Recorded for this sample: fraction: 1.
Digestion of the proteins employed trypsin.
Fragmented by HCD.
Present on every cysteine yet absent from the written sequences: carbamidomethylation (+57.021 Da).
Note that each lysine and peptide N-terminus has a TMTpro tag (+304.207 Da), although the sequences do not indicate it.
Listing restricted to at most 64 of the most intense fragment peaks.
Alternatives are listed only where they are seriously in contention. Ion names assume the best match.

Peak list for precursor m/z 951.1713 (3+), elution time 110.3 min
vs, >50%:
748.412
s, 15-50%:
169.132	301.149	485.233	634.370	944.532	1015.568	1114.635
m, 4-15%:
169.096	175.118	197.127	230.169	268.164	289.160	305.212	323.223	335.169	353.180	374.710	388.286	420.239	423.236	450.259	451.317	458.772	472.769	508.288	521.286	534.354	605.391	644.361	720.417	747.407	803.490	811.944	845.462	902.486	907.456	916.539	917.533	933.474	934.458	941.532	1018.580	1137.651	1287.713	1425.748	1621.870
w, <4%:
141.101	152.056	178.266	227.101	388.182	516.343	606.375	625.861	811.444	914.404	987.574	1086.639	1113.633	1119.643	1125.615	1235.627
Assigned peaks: no assignments
Candidate: no confident match
Precursor neutral mass: 2850.492 Da